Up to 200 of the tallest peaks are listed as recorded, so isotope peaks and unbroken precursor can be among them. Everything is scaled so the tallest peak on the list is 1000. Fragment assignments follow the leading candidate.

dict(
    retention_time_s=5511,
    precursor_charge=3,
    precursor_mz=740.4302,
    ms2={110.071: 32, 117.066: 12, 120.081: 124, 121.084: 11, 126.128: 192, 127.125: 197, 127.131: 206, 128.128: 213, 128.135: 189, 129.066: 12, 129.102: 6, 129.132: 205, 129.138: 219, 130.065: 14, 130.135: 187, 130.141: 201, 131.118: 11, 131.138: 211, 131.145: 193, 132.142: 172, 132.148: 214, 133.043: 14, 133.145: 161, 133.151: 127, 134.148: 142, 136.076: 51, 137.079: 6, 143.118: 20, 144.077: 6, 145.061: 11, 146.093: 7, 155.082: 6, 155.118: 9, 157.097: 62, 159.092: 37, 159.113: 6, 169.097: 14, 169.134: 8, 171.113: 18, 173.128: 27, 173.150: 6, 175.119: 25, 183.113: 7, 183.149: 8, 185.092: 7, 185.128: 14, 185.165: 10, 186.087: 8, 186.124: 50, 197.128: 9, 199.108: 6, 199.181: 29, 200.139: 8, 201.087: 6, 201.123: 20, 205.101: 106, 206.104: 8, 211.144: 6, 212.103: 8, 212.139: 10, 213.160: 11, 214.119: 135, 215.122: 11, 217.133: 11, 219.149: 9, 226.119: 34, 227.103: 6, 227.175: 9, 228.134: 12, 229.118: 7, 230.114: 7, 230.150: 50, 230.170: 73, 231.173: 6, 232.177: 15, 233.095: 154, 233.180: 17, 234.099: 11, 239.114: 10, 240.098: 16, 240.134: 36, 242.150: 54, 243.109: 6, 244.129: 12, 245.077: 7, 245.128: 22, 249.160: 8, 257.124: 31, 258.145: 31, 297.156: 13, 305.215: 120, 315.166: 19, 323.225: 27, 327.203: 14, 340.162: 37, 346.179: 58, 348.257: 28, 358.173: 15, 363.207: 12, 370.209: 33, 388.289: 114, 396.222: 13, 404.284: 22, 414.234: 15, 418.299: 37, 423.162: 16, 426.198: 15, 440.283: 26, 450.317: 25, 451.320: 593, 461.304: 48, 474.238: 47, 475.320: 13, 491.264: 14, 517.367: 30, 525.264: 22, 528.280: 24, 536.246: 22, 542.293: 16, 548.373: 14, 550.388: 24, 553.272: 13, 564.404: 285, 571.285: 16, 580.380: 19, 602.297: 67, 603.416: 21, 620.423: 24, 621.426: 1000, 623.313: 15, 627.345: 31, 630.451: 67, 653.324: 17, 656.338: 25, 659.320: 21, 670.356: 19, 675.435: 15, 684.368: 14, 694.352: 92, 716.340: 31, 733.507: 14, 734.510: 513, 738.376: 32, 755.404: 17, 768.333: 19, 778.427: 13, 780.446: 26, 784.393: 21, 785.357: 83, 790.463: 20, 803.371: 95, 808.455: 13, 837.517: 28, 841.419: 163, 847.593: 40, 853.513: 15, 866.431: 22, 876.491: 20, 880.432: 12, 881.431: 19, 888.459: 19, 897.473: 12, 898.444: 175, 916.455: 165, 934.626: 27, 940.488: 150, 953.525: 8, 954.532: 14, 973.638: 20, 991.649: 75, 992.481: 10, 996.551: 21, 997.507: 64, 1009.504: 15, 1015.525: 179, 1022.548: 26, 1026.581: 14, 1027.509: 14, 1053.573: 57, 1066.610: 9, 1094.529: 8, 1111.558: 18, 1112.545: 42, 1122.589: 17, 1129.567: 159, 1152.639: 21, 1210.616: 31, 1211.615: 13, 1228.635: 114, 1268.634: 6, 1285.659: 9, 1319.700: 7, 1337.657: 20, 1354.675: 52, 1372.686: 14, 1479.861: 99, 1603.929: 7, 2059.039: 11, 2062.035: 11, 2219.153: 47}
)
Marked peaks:
y1: 451.320
y2: 564.404
y3: 621.426
y4: 734.510
y5: 847.593
y6: 934.626
y7: 991.649
b2: 233.095
b3: 346.179
b4: 474.238
b5: 602.297
b6: 659.320
b7: 716.340
b8: 803.371
b9: 916.455
b10: 1015.525
b11: 1129.567
b12: 1228.635
b13: 1285.659
b14: 1372.686
y3-H2O: 603.416
y7-H2O: 973.638
b8-H2O: 785.357
b9-H2O: 898.444
b10-H2O: 997.507
b11-H2O: 1111.558
b11-NH3: 1112.545
b12-H2O: 1210.616
b13-NH3: 1268.634
b14-H2O: 1354.675
a2: 205.101
a9: 888.459
int(GS-CO): 117.066
int(VG-CO): 129.102
int(IG-CO): 143.118
int(GS): 145.061
int(VG): 157.097
int(IG): 171.113
int(SI-CO): 173.128
int(SI-H2O): 183.113
int(IV-CO): 185.165
int(QG): 186.087
int(VN-CO): 186.124
int(II-CO): 199.181
int(SI): 201.123
int(IV): 213.160
int(VN): 214.119
int(VGS-H2O): 226.119
int(II): 227.175
int(GSI-H2O): 240.134
int(IQ): 242.150
int(QGG): 243.109
int(VGS): 244.129
int(QQ): 257.124
int(GSI): 258.145
int(GGSI): 315.166
int(IVN): 327.203
int(NVGS): 358.173
int(IQQ): 370.209
int(SIVN): 414.234
whole tag: 305.215
reporter ion: 126.128
reporter ion: 127.125
reporter ion: 127.131
reporter ion: 128.128
reporter ion: 128.135
reporter ion: 129.132
reporter ion: 129.138
reporter ion: 130.135
reporter ion: 130.141
reporter ion: 131.138
reporter ion: 131.145
reporter ion: 132.142
reporter ion: 132.148
reporter ion: 133.145
reporter ion: 133.151
reporter ion: 134.148
a2 isotope: 206.104
int(VN) isotope: 215.122
b2 isotope: 234.099
b12-H2O isotope: 1211.615
Likeliest peptide: TMIQQGGSIVNVGSIIGLK[+304.2071]
Conf.: very strong, 99%
Mods: a TMTpro tag on K19
Formula: C91[13C]7H172N24[15N]2O29S
Calculated monoisotopic mass: 2218.2680 Da
Error: +0.4 ppm
Backbone bonds with an ion: 17 of 18
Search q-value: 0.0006
Source protein: 3-oxoacyl-[acyl-carrier-protein] reductase (Cbr4, Q7TS56)
Protein positions: 121-139
Taxon: Rattus norvegicus
Measured neutral mass: 2218.269 Da

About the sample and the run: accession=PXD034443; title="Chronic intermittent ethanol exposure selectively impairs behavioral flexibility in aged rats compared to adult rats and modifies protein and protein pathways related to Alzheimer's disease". The sample originates from Rattus norvegicus. The sample: material: hippocampus; time: young adult (8 weeks old at start); tmt mix: ethanol gavage and water gavage rats; fraction: 14. The proteins were cleaved with trypsin. Acquired on Q Exactive HF.